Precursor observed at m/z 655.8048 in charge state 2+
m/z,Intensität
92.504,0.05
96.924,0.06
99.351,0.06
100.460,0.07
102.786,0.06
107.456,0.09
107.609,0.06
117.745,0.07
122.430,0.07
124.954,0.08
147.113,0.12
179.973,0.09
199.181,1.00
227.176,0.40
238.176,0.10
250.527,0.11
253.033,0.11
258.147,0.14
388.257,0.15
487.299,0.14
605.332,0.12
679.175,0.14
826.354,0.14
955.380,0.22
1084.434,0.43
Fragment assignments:
  147.113 y1
  199.181 a2
  227.176 b2
  258.147 y2-NH3
  388.257 y3
  826.354 y6
  955.380 y7
  1084.434 y8
Interpretation: LIEEC[+119.0041]TDLQK
ID confidence: probable
Next best: nothing close
Formula: C53H91N13O21S2
Theoretical neutral mass: 1309.5894 Da
Matched intensity: 64%

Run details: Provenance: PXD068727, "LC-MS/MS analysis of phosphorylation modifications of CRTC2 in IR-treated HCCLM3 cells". Taxonomy: Homo sapiens. Sample details: strain: HCCLM3; material: cells; treatment: ionizing irradiation; extract: CRTC2 pull-down, tryptic digest. Digestion: trypsin. Tandem mass spectra were obtained on Orbitrap Eclipse by means of HCD fragmentation.